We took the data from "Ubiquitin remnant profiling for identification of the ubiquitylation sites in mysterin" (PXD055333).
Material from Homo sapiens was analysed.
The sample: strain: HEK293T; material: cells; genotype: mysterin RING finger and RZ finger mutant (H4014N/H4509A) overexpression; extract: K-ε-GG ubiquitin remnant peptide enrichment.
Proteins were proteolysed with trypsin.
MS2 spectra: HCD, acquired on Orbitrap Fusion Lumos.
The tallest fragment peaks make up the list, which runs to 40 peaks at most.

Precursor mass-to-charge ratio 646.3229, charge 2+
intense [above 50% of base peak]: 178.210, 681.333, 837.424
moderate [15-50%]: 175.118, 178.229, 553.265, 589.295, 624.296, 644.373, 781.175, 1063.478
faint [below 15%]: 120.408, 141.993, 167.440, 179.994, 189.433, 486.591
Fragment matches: y1 = 175.118, y5 = 553.265, y7 = 681.333, y9 = 837.424
Suggested sequence: [Gln->pyro-Glu]-QTK[GG]GVGASGSFR
ID confidence: 90%
Modifications: cyclisation to pyroglutamate on the N-terminus and a diglycine remnant of ubiquitin on K3
Explained intensity: 35%
Bond coverage: 4 of 11
Organism: Homo sapiens
Precursor neutral mass: 1290.631 Da
Residues whose order the peaks leave open: Q1-K3, G4-V5, G6-A7, S8-F11